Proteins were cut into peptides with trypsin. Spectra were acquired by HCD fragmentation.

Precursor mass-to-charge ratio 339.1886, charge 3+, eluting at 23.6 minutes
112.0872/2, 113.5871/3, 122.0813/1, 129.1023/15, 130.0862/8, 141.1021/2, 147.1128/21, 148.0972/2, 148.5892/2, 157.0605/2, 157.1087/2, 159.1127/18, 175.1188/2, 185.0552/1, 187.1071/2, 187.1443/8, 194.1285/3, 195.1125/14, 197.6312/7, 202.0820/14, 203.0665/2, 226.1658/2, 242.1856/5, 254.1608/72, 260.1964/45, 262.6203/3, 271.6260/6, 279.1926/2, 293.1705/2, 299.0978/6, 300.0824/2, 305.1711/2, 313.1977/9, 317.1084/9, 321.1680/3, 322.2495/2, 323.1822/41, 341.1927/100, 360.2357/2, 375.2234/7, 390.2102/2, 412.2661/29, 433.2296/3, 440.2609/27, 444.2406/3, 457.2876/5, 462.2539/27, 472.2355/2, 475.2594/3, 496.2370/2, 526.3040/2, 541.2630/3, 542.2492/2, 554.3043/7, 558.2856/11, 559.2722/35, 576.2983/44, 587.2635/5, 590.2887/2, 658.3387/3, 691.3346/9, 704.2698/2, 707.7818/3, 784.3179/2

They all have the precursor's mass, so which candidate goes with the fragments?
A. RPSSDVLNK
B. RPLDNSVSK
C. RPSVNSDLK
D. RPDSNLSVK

Option C: RPSVNSDLK.

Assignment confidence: 99%
Peak labels:
112.0872 immonium R-NH3
129.1023 y_1-H2O
130.0862 y_1-NH3
147.1128 y_1
159.1127 int SV-CO
185.0552 int SD-H2O
187.1071 int SV
202.0820 int NS
203.0665 int SD
226.1658 a_2
242.1856 y_2-H2O
254.1608 b_2
260.1964 y_2
299.0978 int NSD-H2O
313.1977 a_3
317.1084 int NSD
321.1680 b_6++
323.1822 b_3-H2O
341.1927 b_3
375.2234 y_3
412.2661 a_4
440.2609 b_4
444.2406 y_4-H2O
462.2539 y_4
554.3043 b_5
558.2856 y_5-H2O
559.2722 y_5-NH3
576.2983 y_5
658.3387 y_6-NH3